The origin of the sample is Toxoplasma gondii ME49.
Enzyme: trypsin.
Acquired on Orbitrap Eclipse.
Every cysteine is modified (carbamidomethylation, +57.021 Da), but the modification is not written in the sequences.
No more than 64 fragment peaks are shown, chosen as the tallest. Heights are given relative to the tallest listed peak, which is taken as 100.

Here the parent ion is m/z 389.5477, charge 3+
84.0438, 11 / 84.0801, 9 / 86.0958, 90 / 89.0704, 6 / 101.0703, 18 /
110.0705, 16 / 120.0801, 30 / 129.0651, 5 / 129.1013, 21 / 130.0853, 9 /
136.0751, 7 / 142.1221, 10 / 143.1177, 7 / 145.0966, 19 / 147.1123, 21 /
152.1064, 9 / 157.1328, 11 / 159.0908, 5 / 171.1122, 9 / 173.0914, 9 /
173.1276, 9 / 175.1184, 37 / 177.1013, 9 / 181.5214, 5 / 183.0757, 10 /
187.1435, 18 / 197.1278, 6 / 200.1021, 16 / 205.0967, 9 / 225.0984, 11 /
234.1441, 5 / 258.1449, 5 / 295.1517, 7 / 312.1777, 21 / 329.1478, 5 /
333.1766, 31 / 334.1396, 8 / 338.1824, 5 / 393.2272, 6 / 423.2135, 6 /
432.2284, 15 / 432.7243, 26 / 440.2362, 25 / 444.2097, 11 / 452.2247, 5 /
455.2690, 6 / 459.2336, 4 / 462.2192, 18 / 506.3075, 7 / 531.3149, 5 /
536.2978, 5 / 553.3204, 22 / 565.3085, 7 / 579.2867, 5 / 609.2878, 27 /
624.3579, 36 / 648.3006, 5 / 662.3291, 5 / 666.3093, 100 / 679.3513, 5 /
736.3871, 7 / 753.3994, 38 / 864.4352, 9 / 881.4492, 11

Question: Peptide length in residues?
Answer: 10 residues.

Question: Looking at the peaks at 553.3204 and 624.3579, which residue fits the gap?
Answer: Here the gap is 71.0375, a match for alanine (A) with its residue mass of 71.0371.

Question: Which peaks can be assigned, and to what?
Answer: E-H2O immonium (84.0438), L/I immonium (86.0958), Q immonium (101.0703), H immonium (110.0705), TA-CO internal (145.0966), TA internal (173.0914), y1 (175.1184), a2 (187.1435), b2-H2O (197.1278), AQ internal (200.1021), y2-NH3 (295.1517), y2 (312.1777), AQE internal (329.1478), y3-NH3 (423.2135), y7-H2O^2+ (432.2284), y7-NH3^2+ (432.7243), y3 (440.2362), y4-NH3 (536.2978), y4 (553.3204), y5 (624.3579), y6 (753.3994), y7-NH3 (864.4352)

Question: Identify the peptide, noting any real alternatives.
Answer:
  LTAQEALQHR	0.99

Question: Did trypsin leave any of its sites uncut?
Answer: Zero.